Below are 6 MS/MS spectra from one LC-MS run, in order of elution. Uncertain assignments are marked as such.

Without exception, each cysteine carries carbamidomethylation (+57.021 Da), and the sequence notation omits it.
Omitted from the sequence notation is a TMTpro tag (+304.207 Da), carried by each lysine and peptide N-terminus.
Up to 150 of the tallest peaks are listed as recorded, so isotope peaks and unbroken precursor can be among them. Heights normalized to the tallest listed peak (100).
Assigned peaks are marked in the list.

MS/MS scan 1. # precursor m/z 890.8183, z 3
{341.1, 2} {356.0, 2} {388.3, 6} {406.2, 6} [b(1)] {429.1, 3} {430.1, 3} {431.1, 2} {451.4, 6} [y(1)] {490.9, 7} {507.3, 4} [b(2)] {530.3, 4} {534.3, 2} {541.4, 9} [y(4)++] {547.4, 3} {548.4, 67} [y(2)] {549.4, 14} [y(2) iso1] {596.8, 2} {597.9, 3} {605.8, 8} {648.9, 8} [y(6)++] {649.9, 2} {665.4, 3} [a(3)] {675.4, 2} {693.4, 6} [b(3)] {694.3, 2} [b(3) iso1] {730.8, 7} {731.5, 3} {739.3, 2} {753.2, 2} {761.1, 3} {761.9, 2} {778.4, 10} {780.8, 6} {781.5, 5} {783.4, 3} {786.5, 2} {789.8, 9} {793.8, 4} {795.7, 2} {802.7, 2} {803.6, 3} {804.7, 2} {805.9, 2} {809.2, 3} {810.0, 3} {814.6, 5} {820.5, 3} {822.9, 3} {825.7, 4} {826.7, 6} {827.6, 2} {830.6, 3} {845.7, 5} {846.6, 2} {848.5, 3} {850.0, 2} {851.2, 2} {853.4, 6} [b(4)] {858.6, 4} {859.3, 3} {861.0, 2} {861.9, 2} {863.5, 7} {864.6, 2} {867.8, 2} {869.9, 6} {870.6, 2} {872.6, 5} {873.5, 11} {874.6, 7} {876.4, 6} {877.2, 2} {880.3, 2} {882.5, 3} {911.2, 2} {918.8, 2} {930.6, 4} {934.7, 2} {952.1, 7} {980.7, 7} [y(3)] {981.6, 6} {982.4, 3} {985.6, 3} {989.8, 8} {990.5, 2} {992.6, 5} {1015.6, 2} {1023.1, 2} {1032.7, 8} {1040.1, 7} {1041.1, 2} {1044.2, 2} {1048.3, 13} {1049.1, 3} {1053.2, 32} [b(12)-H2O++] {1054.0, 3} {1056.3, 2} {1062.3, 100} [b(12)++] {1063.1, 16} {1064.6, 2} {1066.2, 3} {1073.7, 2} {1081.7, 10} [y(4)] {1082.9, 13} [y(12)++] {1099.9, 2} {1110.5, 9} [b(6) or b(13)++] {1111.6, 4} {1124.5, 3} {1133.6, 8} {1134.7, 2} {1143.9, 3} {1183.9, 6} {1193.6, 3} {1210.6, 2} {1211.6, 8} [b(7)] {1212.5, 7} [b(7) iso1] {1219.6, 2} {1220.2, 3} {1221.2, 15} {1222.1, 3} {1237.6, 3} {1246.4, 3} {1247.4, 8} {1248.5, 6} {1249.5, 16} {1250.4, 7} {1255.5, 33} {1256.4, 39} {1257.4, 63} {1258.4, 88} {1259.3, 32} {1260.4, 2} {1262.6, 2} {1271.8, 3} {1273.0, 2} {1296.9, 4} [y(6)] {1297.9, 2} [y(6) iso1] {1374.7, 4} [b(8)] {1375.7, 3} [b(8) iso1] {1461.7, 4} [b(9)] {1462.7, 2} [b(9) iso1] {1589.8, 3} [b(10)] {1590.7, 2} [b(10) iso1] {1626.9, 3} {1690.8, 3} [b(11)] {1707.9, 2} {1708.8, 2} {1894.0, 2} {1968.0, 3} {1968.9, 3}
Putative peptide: TTWCQETYSQTKPK (0.99)
Chemical formula: C100[13C]21H191N23[15N]6O35S
Calculated mass: 2669.4305 Da
Share of listed intensity explained: 32%

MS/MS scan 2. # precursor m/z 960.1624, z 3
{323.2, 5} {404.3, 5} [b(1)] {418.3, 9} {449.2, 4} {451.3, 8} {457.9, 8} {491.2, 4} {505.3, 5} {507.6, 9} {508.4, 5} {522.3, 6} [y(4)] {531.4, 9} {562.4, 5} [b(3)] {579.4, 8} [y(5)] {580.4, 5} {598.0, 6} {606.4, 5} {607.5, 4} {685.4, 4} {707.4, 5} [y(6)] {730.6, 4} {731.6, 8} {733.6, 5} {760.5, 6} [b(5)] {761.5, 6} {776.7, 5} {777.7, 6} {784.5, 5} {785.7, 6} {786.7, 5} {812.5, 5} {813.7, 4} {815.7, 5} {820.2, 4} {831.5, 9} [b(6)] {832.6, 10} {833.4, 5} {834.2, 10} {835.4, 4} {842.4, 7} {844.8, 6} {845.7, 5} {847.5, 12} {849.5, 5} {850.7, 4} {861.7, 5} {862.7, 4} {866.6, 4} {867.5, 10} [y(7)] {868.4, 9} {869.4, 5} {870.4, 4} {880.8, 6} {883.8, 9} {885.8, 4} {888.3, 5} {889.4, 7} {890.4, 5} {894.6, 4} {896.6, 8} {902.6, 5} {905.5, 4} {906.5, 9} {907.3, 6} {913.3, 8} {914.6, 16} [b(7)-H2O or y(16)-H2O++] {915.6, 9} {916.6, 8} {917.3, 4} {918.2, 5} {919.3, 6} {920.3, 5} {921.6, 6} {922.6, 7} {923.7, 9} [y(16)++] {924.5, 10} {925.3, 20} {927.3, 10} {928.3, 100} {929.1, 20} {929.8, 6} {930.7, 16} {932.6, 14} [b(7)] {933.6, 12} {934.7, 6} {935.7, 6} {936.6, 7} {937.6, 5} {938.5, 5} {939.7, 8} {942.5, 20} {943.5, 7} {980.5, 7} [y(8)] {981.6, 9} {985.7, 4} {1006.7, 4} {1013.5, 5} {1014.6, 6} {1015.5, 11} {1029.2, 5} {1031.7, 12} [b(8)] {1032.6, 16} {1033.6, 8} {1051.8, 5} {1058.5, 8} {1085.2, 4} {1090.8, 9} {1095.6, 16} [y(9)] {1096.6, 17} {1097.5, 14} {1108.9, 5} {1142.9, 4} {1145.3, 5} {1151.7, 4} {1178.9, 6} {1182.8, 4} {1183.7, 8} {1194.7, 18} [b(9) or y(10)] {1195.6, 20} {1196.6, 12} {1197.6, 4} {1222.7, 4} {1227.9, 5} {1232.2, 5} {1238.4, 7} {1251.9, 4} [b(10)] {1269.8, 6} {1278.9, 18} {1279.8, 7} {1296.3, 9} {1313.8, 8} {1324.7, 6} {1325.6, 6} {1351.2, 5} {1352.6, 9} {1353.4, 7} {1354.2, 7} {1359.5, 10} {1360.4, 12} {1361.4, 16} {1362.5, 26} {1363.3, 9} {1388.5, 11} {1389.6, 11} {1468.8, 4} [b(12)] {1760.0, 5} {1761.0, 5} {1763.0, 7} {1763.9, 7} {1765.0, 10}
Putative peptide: VTGPTATVYGCGTLVDLCQGPHLR via the M+2 peak (0.80) or VTGPTATVYGCGTLVDLCQ[Deamidated]GPHLR via the M+1 peak (0.10)

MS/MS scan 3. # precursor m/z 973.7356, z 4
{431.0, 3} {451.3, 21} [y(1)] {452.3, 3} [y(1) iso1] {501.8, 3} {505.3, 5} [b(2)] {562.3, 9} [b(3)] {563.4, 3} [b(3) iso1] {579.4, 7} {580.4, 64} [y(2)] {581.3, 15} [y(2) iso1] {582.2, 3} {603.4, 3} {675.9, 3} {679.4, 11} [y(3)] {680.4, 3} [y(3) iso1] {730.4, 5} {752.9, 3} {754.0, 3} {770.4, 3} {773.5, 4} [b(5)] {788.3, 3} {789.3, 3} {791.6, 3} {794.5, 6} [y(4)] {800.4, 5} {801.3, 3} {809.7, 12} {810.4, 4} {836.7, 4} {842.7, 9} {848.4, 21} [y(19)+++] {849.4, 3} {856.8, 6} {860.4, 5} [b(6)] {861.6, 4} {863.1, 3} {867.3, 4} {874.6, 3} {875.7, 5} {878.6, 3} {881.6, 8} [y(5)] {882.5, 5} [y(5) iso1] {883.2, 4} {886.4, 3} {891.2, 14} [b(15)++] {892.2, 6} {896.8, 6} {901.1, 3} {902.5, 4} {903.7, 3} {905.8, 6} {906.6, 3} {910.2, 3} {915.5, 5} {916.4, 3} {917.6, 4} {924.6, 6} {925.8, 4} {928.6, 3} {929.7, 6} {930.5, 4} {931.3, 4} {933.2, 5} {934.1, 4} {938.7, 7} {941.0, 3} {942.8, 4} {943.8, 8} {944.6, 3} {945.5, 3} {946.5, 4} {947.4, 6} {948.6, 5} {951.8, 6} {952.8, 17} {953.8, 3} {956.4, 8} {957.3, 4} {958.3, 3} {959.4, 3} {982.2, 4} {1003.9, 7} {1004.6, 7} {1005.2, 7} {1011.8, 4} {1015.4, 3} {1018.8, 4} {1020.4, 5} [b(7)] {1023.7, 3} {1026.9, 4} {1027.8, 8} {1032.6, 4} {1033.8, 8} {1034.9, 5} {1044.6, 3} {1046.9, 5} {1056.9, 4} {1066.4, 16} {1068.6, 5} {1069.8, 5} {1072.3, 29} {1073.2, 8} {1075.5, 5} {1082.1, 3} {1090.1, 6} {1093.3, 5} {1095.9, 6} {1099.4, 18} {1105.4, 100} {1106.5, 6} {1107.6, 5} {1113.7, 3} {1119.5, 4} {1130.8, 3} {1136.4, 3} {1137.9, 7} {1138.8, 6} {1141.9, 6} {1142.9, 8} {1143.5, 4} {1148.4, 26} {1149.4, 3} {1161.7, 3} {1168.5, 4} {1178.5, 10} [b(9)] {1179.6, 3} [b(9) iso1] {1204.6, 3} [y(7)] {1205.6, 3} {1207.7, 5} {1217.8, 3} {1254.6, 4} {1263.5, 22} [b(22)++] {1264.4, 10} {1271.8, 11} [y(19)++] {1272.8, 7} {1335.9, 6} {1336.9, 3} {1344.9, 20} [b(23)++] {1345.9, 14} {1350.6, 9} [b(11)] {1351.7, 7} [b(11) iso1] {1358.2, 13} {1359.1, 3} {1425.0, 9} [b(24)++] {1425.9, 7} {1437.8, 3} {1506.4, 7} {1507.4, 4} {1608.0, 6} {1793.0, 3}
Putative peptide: SLGPNSCSAN[Deamidated]GPGLYLIHGPNLYCYSDVEK (0.95)
Chemical formula: C159[13C]14H265N39[15N]4O54S2
Calculated mass: 3890.9105 Da
Share of listed intensity explained: 28%

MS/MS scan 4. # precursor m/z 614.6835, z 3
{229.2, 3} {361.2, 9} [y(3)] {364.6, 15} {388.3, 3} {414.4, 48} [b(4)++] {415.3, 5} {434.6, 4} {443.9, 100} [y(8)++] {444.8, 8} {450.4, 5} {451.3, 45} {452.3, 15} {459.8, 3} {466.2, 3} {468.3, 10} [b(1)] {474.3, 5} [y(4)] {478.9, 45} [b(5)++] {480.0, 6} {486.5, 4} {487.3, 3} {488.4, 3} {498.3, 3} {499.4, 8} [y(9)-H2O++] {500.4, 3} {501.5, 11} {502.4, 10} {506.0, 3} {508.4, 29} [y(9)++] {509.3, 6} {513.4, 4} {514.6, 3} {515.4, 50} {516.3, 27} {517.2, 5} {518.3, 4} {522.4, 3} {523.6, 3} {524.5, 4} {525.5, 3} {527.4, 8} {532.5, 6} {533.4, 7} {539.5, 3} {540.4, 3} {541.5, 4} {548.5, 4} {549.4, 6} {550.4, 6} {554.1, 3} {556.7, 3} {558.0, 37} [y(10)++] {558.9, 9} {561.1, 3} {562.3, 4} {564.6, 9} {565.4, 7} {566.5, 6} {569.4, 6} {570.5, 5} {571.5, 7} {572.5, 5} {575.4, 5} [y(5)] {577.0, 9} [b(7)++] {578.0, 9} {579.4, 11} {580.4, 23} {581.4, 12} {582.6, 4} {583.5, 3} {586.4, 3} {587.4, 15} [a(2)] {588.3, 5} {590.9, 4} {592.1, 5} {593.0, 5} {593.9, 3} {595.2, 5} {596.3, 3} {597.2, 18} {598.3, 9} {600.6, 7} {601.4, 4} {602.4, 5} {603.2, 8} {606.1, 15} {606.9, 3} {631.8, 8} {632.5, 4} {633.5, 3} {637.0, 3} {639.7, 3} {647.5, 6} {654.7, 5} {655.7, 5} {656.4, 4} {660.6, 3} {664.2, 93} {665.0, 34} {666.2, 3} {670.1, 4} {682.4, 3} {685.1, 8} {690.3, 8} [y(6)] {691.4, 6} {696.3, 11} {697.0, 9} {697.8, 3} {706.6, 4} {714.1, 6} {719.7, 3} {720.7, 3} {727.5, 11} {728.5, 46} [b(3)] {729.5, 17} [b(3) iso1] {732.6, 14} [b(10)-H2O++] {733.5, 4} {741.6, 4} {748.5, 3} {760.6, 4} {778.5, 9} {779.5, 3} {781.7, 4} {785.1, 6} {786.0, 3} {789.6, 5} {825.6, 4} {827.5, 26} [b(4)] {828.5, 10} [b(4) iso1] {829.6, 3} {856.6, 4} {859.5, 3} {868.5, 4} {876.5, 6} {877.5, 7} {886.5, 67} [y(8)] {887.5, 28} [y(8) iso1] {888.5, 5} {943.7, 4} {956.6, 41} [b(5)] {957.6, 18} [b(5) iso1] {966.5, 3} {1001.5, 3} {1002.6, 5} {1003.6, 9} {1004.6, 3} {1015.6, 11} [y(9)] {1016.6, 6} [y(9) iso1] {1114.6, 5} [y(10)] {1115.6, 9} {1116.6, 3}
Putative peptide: YFLVEPVDTLSVR (0.99)
Chemical formula: C80[13C]7H137N17[15N]2O24
Calculated mass: 1841.0259 Da
Share of listed intensity explained: 41%

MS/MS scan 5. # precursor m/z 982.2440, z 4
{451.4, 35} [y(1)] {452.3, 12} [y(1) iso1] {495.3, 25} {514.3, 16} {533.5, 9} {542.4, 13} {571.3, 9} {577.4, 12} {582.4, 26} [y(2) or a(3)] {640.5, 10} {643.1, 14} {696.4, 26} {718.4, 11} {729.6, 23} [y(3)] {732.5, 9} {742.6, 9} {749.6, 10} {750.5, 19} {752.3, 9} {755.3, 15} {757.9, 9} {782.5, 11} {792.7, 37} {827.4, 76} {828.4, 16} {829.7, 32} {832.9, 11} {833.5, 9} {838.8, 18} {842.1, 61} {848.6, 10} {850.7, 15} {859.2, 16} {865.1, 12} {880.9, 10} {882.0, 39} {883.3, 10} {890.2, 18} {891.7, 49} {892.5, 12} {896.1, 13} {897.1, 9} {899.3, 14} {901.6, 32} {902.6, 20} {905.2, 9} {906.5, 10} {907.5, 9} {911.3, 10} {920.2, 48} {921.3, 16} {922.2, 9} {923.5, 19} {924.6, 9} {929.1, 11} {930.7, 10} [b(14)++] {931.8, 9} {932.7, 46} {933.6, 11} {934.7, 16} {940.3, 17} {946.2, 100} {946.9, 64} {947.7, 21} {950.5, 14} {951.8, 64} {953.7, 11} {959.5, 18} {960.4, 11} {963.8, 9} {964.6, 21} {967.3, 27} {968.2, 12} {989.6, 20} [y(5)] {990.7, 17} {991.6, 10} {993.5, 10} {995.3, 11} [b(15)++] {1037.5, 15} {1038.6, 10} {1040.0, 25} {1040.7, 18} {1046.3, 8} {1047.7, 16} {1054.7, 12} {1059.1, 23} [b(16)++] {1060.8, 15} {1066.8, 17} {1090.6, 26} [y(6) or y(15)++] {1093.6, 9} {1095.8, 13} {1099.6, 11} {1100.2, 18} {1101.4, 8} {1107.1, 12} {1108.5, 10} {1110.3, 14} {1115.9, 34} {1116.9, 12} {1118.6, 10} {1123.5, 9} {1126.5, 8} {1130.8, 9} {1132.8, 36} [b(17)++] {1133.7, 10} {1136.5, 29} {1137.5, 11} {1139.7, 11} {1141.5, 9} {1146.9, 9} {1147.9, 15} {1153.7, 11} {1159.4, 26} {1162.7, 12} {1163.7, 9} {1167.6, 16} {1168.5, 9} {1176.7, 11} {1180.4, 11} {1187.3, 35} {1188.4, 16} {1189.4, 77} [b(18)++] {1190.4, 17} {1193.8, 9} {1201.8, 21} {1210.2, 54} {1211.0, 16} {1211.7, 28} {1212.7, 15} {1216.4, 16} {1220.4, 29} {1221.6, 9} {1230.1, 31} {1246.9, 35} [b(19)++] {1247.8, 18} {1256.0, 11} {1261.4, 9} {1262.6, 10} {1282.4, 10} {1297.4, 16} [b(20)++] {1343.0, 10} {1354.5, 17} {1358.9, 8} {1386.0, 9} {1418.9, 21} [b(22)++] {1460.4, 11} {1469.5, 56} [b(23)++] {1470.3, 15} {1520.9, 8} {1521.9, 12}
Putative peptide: ASFEEASNQLIN[Deamidated]HIEQFLDTNETPYFMK (0.30) or ASFEEASN[Deamidated]QLINHIEQFLDTNETPYFMK (0.30) or ASFEEASNQLINHIEQ[Deamidated]FLDTNETPYFMK (0.10) or ASFEEASNQ[Deamidated]LINHIEQFLDTNETPYFMK (0.05)

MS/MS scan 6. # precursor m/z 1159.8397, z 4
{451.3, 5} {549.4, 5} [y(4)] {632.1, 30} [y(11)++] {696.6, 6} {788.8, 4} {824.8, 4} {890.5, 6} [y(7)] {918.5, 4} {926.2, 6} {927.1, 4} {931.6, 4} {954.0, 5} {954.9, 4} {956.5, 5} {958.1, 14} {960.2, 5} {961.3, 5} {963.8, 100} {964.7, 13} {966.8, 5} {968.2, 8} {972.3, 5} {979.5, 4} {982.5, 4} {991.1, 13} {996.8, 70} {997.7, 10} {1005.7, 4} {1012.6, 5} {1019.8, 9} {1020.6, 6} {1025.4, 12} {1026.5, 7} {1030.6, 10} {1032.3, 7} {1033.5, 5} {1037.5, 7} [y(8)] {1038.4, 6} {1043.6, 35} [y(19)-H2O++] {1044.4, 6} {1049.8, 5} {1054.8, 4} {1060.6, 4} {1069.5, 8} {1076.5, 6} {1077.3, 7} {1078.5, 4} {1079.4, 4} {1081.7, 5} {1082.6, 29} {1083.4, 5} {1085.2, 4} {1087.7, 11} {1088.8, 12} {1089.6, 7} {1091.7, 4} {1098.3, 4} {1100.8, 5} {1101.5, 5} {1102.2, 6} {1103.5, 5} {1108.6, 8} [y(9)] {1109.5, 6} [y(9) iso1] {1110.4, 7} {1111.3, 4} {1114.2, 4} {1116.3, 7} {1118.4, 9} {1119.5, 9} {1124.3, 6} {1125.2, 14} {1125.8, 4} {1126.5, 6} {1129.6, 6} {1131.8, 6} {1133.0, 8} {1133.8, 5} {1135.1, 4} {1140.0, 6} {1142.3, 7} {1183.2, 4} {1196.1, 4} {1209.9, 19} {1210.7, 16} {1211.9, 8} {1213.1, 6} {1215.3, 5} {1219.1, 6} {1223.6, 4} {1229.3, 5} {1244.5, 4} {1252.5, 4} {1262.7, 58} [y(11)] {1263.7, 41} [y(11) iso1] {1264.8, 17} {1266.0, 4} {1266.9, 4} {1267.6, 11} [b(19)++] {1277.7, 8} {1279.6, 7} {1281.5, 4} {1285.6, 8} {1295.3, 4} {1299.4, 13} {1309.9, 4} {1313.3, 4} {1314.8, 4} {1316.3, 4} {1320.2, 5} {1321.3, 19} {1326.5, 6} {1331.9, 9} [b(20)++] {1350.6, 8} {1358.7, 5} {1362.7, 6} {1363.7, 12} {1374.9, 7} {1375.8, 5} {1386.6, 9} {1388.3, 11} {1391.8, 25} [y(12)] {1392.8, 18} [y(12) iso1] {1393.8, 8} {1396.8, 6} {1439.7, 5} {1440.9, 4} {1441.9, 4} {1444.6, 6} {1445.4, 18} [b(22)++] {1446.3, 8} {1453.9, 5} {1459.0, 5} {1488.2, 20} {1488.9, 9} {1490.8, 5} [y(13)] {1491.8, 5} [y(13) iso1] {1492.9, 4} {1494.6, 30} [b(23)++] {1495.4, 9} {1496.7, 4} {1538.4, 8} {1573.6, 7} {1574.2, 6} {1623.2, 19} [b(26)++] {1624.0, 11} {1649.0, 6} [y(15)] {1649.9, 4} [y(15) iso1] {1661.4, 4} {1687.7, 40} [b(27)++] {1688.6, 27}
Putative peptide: TLN[Deamidated]QDEFASFPHLEELELNENIVSAVEPGAFNNLFNLR (0.50) or TLNQDEFASFPHLEELELNENIVSAVEPGAFNNLFNLR via the M+1 peak (0.25) or TLNQ[Deamidated]DEFASFPHLEELELNENIVSAVEPGAFNNLFNLR (0.10) or TLNQDEFASFPHLEELELN[Deamidated]ENIVSAVEPGAFNNLFNLR (0.05)

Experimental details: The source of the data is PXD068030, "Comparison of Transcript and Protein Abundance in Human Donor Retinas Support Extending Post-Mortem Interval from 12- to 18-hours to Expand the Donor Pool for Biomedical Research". Taxon: Homo sapiens. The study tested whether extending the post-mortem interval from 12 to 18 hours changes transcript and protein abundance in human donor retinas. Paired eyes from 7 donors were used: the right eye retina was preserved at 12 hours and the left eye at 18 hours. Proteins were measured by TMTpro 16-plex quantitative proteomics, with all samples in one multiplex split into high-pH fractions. Experimental condition: material: retina (macular punch inferior to fovea); mixed in multiplex: post-mortem interval 12 h and 18 h, 7 donors; fraction: high pH fraction 29% acetonitrile. Enzyme: trypsin. Mass spectrometer Orbitrap Eclipse, fragmentation CID. Fragment masses are of low resolution, good to about 0.5 m/z.